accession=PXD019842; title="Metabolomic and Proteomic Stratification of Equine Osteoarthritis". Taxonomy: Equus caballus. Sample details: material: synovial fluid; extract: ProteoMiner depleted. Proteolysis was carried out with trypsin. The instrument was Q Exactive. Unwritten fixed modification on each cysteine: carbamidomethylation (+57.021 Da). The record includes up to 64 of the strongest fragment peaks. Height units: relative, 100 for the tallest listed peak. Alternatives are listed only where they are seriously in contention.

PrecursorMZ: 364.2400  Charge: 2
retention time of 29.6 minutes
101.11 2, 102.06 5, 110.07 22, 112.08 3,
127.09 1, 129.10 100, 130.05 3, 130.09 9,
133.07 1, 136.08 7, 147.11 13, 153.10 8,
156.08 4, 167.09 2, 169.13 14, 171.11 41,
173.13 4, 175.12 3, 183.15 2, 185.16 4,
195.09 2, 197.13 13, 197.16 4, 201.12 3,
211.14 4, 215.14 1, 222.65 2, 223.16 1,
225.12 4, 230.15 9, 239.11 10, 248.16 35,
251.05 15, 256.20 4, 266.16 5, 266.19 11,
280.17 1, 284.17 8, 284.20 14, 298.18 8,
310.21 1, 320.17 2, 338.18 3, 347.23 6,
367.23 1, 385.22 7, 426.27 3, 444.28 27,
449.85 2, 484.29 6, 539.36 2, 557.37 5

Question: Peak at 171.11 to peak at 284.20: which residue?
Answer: The interval measures 113.09 and matches leucine or isoleucine (L/I), residue mass 113.08.

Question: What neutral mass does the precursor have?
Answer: Applying (m/z − 1.00728) × 2 yields 726.465 Da.

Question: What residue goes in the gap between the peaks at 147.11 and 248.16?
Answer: That is a gap of 101.05, so it matches threonine (T) (residue mass 101.05).

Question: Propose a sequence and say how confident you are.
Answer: IGIPVTK - 98%

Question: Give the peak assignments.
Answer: 101.11 (imm. K), 129.10 (y1-H2O+), 130.09 (y1-NH3+), 147.11 (y1+), 153.10 (b2-H2O+), 169.13 (internal PV-CO), 171.11 (b2+), 173.13 (internal VT-CO), 183.15 (internal IP-CO), 197.13 (internal PV), 201.12 (internal VT), 211.14 (internal IP), 222.65 (y4++), 230.15 (y2-H2O+), 248.16 (y2+), 256.20 (a3+), 266.19 (b3-H2O+), 280.17 (internal PVT-H2O), 284.20 (b3+), 298.18 (internal PVT), 310.21 (internal IPV), 347.23 (y3+), 367.23 (internal GIPV), 426.27 (y4-H2O+), 444.28 (y4+), 539.36 (y5-H2O+), 557.37 (y5+)

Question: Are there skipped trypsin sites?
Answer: No missed sites.

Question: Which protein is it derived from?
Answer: Protein arginine methyltransferase 9 (PRMT9, F7CHT6), residues 339 to 345.